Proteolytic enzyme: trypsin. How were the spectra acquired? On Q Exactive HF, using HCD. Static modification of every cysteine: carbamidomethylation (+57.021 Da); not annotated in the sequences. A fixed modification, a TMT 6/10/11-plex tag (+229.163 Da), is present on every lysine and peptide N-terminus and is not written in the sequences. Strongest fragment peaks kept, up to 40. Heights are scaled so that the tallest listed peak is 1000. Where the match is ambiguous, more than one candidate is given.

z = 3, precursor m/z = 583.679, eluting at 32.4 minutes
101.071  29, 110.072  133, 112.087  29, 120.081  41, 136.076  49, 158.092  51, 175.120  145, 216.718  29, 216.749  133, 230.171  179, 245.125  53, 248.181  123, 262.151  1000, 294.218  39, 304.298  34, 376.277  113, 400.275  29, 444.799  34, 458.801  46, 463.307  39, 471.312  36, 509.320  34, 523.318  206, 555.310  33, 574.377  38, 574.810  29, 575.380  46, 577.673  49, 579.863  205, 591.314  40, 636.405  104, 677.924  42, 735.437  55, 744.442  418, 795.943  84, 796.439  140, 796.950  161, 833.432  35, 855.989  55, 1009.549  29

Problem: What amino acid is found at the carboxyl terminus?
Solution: Arginine, i.e. R.

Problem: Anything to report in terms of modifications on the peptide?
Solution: No, there is none to report.

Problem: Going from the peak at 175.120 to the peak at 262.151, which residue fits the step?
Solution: Delta = 87.031; match: serine (S) (residue mass 87.032).

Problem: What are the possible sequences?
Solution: KVTEELLTDSR
Estimated confidence: confident

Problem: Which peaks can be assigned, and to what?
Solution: 112.087: imm(R-NH3), 158.092: y1-NH3, 175.120: y1, 230.171: tag ion, 245.125: y2-NH3, 262.151: y2, 294.218: b1 2+, 458.801: b4 2+, 523.318: b5 2+, 577.673: p-H2O 3+, 579.863: b6 2+, 591.314: y5, 636.405: b7 2+, 677.924: b8-H2O 2+, 735.437: b9-H2O 2+, 744.442: b9 2+, 833.432: y7